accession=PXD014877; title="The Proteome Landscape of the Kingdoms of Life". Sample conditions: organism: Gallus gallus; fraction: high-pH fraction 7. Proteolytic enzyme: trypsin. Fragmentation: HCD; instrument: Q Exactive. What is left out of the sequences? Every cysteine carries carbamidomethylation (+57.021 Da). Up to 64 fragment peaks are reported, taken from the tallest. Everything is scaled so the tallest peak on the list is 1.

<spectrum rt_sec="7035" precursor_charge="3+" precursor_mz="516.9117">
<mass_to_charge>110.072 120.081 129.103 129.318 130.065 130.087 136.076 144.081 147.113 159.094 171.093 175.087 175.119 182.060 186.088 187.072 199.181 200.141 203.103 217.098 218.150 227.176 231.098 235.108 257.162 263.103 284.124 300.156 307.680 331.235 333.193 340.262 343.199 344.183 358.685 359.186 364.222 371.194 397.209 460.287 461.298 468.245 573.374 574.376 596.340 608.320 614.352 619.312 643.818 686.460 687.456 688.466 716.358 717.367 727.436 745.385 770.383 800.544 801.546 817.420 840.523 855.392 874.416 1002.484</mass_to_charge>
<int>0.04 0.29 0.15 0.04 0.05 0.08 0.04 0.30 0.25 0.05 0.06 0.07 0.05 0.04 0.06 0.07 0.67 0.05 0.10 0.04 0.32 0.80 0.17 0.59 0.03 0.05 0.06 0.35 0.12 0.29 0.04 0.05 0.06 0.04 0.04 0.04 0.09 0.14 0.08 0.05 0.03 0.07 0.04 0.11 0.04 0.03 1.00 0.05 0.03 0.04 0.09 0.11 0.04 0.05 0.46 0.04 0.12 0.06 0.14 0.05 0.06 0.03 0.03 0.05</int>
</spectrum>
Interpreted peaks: [(147.113, "y1 +K"), (333.193, "y2 +W"), (608.320, "y4 +FQ"), (745.385, "y5 +H"), (874.416, "y6 +E"), (1002.484, "y7 +Q"), (643.818, "y11++"), (263.103, "b2 +DF"), (129.103, "y1-H2O"), (130.087, "y1-NH3"), (235.108, "a2"), (110.072, "imm(H)"), (120.081, "imm(F)"), (159.094, "imm(W)")]
ID: DFGGAVQEHFQWK
Match confidence: confident, 99%
Elemental formula: C72H97N19O20
Theoretical neutral mass: 1547.7157 Da
Error: -1.6 ppm
Explained intensity: 20%
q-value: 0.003
Order taken from the database: D1-F2, G3-V6, F10-Q11
Probably mixed in: TEIIILATR/2 at m/z 515.32, with y1 175.119, b2 231.098, b3 344.183, y4 460.287, y5 573.374, y6 686.460